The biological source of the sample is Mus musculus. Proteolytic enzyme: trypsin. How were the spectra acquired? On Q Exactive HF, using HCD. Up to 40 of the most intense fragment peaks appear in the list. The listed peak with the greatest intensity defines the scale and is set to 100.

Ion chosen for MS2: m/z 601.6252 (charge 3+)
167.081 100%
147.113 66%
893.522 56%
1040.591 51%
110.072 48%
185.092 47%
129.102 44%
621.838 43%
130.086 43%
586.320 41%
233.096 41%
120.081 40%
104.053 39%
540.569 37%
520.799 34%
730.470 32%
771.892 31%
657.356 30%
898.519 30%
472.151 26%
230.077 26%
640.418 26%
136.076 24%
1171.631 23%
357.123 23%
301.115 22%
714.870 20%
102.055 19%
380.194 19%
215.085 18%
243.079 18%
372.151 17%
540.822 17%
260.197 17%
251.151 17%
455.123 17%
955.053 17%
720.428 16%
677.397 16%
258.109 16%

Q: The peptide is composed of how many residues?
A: 15 residues.

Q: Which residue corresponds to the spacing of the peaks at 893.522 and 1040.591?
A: A residue mass of 147.068, that of phenylalanine (F), matches the observed gap of 147.069.

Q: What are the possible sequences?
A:
1. EMNDAAMFYTNRVLK (confident, 99%)

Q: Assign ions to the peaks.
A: 147.11 (y1); 260.20 (y2); 893.52 (y7); 1040.59 (y8); 520.80 (y8²⁺); 1171.63 (y9); 586.32 (y9²⁺); 621.84 (y10²⁺); 657.36 (y11²⁺); 714.87 (y12²⁺); 771.89 (y13²⁺); 129.10 (y1-H2O); 130.09 (y1-NH3); 243.08 (b2-H2O); 357.12 (b3-H2O); 472.15 (b4-H2O); 102.06 (a1); 233.10 (a2); 230.08 (internal-ND); 258.11 (internal-DAA); 301.12 (internal-NDA); 372.15 (internal-NDAA); 104.05 (M immonium); 120.08 (F immonium); 136.08 (Y immonium)